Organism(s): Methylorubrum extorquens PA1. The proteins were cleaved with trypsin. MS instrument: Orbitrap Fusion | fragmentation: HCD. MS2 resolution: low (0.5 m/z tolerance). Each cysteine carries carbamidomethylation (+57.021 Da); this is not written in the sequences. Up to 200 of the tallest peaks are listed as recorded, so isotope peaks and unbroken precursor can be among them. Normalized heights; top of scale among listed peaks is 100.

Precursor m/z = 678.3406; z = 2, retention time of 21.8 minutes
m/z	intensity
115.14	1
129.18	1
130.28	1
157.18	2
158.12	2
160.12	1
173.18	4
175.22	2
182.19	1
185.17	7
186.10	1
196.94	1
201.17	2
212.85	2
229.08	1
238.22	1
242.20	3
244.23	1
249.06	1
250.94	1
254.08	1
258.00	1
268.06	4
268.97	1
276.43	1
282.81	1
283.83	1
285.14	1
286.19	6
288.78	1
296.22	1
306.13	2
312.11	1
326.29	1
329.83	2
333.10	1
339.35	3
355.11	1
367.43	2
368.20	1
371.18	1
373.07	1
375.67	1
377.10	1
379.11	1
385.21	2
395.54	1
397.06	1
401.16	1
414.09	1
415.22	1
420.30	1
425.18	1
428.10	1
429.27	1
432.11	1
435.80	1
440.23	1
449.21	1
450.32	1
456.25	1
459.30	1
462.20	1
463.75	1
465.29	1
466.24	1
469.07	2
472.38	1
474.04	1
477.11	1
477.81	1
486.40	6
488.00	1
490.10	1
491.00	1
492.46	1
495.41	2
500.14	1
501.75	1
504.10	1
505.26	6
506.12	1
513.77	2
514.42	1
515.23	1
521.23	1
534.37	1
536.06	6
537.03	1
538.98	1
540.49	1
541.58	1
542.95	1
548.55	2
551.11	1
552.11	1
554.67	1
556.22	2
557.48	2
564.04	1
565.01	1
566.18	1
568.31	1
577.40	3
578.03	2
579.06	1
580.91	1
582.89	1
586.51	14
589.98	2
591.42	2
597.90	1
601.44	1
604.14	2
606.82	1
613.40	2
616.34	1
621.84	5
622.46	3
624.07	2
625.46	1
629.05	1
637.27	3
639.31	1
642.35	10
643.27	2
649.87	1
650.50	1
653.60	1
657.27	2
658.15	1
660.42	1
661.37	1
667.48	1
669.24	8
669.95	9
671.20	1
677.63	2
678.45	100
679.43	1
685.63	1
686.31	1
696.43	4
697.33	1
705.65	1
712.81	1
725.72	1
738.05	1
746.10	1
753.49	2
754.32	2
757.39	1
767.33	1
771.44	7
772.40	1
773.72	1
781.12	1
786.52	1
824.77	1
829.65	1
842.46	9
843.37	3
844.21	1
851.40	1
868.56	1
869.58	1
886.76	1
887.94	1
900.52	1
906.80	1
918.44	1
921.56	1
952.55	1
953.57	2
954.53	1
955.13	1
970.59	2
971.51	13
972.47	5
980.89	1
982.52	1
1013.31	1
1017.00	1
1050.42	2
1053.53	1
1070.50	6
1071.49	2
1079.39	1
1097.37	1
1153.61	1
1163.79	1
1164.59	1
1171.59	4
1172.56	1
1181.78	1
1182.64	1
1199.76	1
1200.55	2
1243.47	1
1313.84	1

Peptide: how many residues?
Residue count: 12.

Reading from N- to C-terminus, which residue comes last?
R = arginine.

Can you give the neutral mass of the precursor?
The m/z less the proton mass (1.00728), all multiplied by 2, is 1354.667 Da.

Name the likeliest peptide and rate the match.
{"IATVEAEHQAMR": "confident, 99%"}

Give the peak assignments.
158.12 y1-NH3
175.22 y1
185.17 b2
286.19 b3
306.13 y2
385.21 b4
486.40 y8(2+)
505.26 y4
506.12 y4+i
514.42 b5
536.06 y9(2+)
586.51 y10(2+)
621.84 y11(2+)
642.35 y5
643.27 y5+i
669.24 prec-H2O(2+)
696.43 b7-H2O
697.33 b7-H2O+i
754.32 y6-NH3
771.44 y6
772.40 y6+i
842.46 y7
843.37 y7+i
851.40 b8
971.51 y8
972.47 y8+i
1050.42 b10
1053.53 y9-NH3
1070.50 y9
1071.49 y9+i
1171.59 y10
1172.56 y10+i

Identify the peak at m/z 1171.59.
The peak at m/z 1171.59 comes from y10, that is, the last 10 residues (TVEAEHQAMR), charge 1+.

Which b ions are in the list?
b2, b3, b4, b5, b8 and b10.